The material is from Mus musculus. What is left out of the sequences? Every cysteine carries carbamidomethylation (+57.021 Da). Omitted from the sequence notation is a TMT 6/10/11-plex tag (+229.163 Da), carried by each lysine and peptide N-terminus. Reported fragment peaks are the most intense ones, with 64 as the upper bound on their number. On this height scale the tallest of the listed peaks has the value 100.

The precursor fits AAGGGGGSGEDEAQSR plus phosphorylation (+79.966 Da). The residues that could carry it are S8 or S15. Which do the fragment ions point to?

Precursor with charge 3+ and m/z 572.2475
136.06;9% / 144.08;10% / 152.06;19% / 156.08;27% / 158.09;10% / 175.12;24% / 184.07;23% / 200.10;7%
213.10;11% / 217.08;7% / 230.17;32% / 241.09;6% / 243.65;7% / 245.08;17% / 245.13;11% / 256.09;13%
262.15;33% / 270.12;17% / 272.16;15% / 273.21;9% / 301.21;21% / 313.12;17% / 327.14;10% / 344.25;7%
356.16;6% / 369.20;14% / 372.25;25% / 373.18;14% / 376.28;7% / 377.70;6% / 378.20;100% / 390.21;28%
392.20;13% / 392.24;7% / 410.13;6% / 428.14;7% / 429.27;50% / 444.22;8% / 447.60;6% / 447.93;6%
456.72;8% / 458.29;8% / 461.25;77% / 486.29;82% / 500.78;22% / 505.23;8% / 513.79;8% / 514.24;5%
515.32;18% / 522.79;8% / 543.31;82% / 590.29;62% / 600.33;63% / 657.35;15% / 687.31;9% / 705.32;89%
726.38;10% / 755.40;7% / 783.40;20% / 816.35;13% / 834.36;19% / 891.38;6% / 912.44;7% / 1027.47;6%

So it is S8: AAGGGGGS[Phospho]GEDEAQSR. Putting the modification on S8 matches y_4 at 461.25, y_5 at 590.29 and y_6 at 705.32; putting it on S15 does not.

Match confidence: 0.99
Assignments:
175.12 y_1
262.15 y_2
390.21 y_3
461.25 y_4
590.29 y_5
705.32 y_6
834.36 y_7
891.38 y_8
301.21 b_1
372.25 b_2
429.27 b_3
486.29 b_4
543.31 b_5
600.33 b_6
657.35 b_7
158.09 y_1-NH3
245.13 y_2-NH3
373.18 y_3-NH3
444.22 y_4-NH3
687.31 y_6-H2O
816.35 y_7-H2O
726.38 b_8-H3PO4
783.40 b_9-H3PO4
912.44 b_10-H3PO4
1027.47 b_11-H3PO4
273.21 a_1
344.25 a_2
458.29 a_4
515.32 a_5
200.10 AQ internal
217.08 ED-CO internal
245.08 ED internal
230.17 whole tag